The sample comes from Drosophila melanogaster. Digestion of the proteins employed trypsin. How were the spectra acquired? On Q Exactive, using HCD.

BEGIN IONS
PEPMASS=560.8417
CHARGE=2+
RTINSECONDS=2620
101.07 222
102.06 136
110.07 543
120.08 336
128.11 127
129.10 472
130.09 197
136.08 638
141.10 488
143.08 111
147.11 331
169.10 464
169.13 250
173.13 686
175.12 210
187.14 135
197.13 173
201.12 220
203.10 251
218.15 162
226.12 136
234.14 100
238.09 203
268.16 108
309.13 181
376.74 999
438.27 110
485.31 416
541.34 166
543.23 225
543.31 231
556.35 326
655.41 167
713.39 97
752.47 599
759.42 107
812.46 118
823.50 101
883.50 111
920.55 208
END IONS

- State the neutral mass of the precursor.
  It is 1119.669 Da, since (m/z − 1.00728) × 2 gives that value.

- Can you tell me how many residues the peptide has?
  Residue count: 11.

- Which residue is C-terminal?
  Lysine, written K.

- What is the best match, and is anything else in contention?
  #1 TVPAPVAPQIK [secure]

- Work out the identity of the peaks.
  101.07 -> imm Q, 129.10 -> y1-18, 130.09 -> y1-17, 147.11 -> y1, 173.13 -> a2, 201.12 -> b2, 268.16 -> int(VPA), 376.74 -> y7(2+), 485.31 -> y4, 556.35 -> y5, 655.41 -> y6, 752.47 -> y7, 823.50 -> y8, 920.55 -> y9

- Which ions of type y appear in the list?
  y1, y4, y5, y6, y7, y8 and y9.

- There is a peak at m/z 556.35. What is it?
  The signal at m/z 556.35 corresponds to y5, namely the last 5 residues (APQIK), charge 1+.

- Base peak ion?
  The m/z 376.74 peak is y7(2+), meaning the last 7 residues (PVAPQIK), charge 2+.

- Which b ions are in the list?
  b2.